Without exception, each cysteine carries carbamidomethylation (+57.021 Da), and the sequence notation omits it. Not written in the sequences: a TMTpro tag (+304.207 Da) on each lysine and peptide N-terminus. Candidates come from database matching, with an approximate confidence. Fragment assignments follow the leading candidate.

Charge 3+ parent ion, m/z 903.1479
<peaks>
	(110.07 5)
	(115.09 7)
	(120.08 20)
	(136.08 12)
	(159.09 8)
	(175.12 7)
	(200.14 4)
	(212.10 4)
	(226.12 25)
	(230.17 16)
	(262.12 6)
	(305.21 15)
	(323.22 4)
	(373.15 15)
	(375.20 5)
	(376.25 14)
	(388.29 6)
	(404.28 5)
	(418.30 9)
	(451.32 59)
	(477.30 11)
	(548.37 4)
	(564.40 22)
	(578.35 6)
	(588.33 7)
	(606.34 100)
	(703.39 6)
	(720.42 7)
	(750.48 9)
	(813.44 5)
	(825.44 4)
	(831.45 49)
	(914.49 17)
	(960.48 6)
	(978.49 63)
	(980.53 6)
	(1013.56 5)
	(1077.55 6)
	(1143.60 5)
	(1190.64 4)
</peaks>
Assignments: immonium F (120.08), immonium Y (136.08), immonium W (159.09), int(PQ) (226.12), int(FN) (262.12), whole tag (305.21), int(PQM(+15.99)) (373.15), int(LFN) (375.20), b1 (376.25), y1 (451.32), b2 (477.30), y2 (564.40), a3 (578.35), b3-H2O (588.33), b3 (606.34), b4 (703.39), y3 (750.48), b5-H2O (813.44), b5 (831.45), b6-CH4SO (914.49), b6-H2O (960.48), b6 (978.49), y5 (980.53), b7-CH4SO (1013.56), b7 (1077.55), y6 (1143.60), b8 (1190.64)
Sequence: ATEPQM(+15.99)VLFNLYDDWLK [99%]
Formula: C113[13C]14H193N23[15N]4O35S | Monoisotopic mass: 2706.4224 Da | Precursor error: -0.2 ppm | Share of listed intensity explained: 86% | Backbone bonds with an ion: 13 of 16 | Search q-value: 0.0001 | Protein: Pre-mRNA-processing-splicing factor 8 (Prpf8, Q99PV0) | Species: Mus musculus | Neutral mass: 2706.422 Da | Order taken from the database: F9-L11

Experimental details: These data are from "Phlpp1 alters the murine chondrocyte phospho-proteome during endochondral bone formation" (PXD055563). The sample material stems from Mus musculus. Sample conditions: material: chondrocytes; extract: total protein (unenriched); fraction: 08. The proteins were cleaved with trypsin. The mass spectrometer was Orbitrap Fusion Lumos.